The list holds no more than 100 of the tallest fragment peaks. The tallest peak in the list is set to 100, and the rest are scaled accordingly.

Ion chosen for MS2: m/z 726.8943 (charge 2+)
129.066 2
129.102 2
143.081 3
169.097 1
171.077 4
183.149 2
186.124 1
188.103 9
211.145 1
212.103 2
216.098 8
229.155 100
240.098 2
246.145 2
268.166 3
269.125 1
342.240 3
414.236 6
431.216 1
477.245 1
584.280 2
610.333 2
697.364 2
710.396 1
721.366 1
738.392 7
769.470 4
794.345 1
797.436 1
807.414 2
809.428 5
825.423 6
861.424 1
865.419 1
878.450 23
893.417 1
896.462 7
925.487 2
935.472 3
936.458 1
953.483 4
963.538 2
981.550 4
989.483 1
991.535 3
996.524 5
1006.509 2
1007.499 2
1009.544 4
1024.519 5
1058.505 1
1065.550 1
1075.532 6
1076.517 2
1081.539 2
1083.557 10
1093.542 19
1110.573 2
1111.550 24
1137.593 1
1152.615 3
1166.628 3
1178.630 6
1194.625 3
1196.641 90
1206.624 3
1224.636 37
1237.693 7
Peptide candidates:
#1 NTPDRLQQASLPL | 0.99
Mods: none | Precursor error: +0.6 ppm | Intensity explained: 75% | Bond coverage: 8 of 12 | Measured neutral mass: 1451.774 Da
Assigned peaks:
ion	m/z
a(2)	188.103
y(2)-H2O	211.145
b(2)	216.098
y(2)	229.155
y(3)	342.240
b(8)++	477.245
b(5)	584.280
internal PDRLQ	610.333
b(6)	697.364
internal PDRLQQ	738.392
b(7)-H2O	807.414
b(7)	825.423
a(8)	925.487
b(8)-H2O	935.472
b(8)-NH3	936.458
b(8)	953.483
a(9)	996.524
b(9)-H2O	1006.509
b(9)-NH3	1007.499
b(9)	1024.519
a(10)	1083.557
b(10)-H2O	1093.542
b(10)	1111.550
a(11)	1196.641
b(11)-H2O	1206.624
b(11)	1224.636
y(11)	1237.693

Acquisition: Sample from Caenorhabditis elegans. Sample conditions: strain: syp-4::ha(ie29); gfp::cosa-1(meIs8); genotype: HA-tagged SYP-4, GFP-tagged COSA-1; material: meiotic nuclei from germline; time: young adult (48 hours after L1); medium: peptone-enriched nematode growth medium with E. coli OP50; treatment: bait: anti-HA antibody (SYP-4::HA); extract: anti-HA immunoprecipitation, in-gel digestion. Proteins were digested with chymotrypsin.